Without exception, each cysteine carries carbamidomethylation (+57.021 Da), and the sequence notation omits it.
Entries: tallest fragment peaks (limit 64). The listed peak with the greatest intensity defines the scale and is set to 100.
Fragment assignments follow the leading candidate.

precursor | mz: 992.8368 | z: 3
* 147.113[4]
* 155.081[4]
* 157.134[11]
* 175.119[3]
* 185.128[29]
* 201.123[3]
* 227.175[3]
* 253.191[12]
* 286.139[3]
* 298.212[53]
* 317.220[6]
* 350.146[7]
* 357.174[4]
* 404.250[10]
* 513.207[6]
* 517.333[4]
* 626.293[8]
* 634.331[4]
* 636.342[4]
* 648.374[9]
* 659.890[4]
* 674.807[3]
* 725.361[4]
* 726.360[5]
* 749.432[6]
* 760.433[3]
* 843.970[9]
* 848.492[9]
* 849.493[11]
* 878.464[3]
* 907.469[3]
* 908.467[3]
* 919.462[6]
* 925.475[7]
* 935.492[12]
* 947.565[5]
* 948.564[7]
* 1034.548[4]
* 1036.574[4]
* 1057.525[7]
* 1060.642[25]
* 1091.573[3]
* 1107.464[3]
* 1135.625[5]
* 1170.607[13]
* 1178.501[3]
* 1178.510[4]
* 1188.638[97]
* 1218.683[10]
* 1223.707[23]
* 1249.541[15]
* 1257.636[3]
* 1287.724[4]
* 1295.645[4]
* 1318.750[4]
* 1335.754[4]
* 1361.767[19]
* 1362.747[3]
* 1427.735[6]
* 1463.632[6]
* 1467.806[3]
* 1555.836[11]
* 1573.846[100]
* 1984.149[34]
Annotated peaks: y1 (175.119) | y6 (636.342) | y7 (749.432) | y8 (878.464) | y9 (935.492) | y10 (1034.548) | y11 (1091.573) | y12 (1188.638) | y13 (1287.724) | b10 (1107.464) | b11 (1178.510) | b12 (1249.541) | b13^2 (674.807) | b14 (1463.632) | y12-H2O (1170.607) | int AVD (286.139) | int AAVD (357.174) | int PQHTVA (634.331)
Interpretation: DNEDAPQHTVAAVDLLVPGVGELFGGSLR [99%]
Molecular formula: C130H206N36O44 | Theoretical neutral mass: 2975.4989 Da | Mass error: -3.5 ppm | Intensity explained: 27% | Neutral mass: 2975.489 Da | Residues whose order the peaks leave open: D1-V10, F24-L28

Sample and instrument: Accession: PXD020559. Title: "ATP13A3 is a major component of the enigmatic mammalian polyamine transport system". The sample was obtained from Cricetulus griseus. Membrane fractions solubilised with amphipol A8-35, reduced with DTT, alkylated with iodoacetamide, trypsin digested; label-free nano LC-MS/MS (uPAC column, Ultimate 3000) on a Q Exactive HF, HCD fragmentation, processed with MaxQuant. Conditions of this sample: strain: CHO cells; material: cells; extract: membrane fraction. Protease: trypsin. Acquisition was done on Q Exactive HF. Processing: isotope clusters collapsed and converted to charge 1; other peaks left as measured.